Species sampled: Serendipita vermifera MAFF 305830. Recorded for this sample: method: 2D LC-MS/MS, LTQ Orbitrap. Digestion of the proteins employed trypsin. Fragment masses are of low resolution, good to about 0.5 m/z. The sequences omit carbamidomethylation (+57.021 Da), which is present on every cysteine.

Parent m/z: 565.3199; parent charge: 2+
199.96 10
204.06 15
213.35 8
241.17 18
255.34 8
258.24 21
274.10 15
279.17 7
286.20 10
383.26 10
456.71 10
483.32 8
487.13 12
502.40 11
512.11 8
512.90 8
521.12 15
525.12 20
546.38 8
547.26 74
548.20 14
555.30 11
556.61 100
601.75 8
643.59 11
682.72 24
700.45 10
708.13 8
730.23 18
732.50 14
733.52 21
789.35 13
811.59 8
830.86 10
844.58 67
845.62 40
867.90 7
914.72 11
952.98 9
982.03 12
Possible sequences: {"WVNSGGLLVGK": "fairly high"}
Calculated monoisotopic mass: 1128.6291 Da
Precursor error: -3.4 ppm
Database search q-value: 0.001
Protein: Uncharacterized protein (M408DRAFT_18316, A0A0C3ANZ9)
Position in protein: 779-789
Residues the ladder does not order: W1-V2, G5-V9, G10-K11
Fragment annotation:
* 204.06 = y(2)
* 258.24 = a(2)
* 286.20 = b(2)
* 383.26 = b(3)-NH3
* 487.13 = b(4)
* 556.61 = precursor-H2O^2
* 643.59 = y(7)
* 730.23 = y(8)
* 844.58 = y(9)
* 845.62 = y(9) M+1